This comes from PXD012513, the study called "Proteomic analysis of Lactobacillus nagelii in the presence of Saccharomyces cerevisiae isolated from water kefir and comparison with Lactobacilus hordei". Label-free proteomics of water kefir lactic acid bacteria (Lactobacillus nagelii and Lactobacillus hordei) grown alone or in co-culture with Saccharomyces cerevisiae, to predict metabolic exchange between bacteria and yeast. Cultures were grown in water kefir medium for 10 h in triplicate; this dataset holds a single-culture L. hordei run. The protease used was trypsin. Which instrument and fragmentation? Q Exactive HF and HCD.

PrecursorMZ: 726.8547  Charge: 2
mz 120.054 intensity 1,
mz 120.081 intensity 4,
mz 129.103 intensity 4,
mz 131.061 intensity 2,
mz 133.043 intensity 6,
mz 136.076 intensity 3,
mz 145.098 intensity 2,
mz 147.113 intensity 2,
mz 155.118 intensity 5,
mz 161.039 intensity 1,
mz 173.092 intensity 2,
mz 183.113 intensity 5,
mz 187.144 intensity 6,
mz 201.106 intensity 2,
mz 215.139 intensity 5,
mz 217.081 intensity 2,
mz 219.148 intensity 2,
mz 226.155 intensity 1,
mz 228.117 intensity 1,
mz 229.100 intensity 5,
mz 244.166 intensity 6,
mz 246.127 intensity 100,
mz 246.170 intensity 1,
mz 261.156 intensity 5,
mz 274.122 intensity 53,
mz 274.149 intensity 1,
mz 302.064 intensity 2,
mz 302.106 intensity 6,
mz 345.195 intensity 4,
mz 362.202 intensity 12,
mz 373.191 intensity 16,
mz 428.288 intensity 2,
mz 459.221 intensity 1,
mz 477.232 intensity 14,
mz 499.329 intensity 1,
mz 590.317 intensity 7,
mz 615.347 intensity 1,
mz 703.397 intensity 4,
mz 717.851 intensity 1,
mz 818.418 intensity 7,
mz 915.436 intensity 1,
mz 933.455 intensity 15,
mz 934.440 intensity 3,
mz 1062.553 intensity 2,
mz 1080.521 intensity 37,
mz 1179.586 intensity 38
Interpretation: C[+57.0215]IVFDDLIDTGGK
Confidence: 0.99
Next best: none
Elemental formula: C63H101N15O22S | Theoretical neutral mass: 1451.6966 Da | Bond coverage: 10 of 12 | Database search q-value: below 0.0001 | Protein's organism: Liquorilactobacillus hordei | Measured neutral mass: 1451.695 Da | Residues the ladder does not order: C1-I2
Identified fragments:
mz 120.054 intensity 1 = ?,
mz 120.081 intensity 4 = imm(F),
mz 129.103 intensity 4 = y1-H2O,
mz 131.061 intensity 2 = ?,
mz 133.043 intensity 6 = a1,
mz 136.076 intensity 3 = ?,
mz 145.098 intensity 2 = ?,
mz 147.113 intensity 2 = y1,
mz 155.118 intensity 5 = ?,
mz 161.039 intensity 1 = ?,
mz 173.092 intensity 2 = ?,
mz 183.113 intensity 5 = ?,
mz 187.144 intensity 6 = ?,
mz 201.106 intensity 2 = ?,
mz 215.139 intensity 5 = ?,
mz 217.081 intensity 2 = internal DT,
mz 219.148 intensity 2 = ?,
mz 226.155 intensity 1 = ?,
mz 228.117 intensity 1 = ?,
mz 229.100 intensity 5 = ?,
mz 244.166 intensity 6 = ?,
mz 246.127 intensity 100 = a2,
mz 246.170 intensity 1 = ?,
mz 261.156 intensity 5 = y3,
mz 274.122 intensity 53 = b2,
mz 274.149 intensity 1 = ?,
mz 302.064 intensity 2 = ?,
mz 302.106 intensity 6 = ?,
mz 345.195 intensity 4 = a3,
mz 362.202 intensity 12 = y4,
mz 373.191 intensity 16 = b3,
mz 428.288 intensity 2 = ?,
mz 459.221 intensity 1 = y5-H2O,
mz 477.232 intensity 14 = y5,
mz 499.329 intensity 1 = ?,
mz 590.317 intensity 7 = y6,
mz 615.347 intensity 1 = ?,
mz 703.397 intensity 4 = y7,
mz 717.851 intensity 1 = prec-H2O^2+,
mz 818.418 intensity 7 = y8,
mz 915.436 intensity 1 = y9-H2O,
mz 933.455 intensity 15 = y9,
mz 934.440 intensity 3 = ?,
mz 1062.553 intensity 2 = ?,
mz 1080.521 intensity 37 = y10,
mz 1179.586 intensity 38 = y11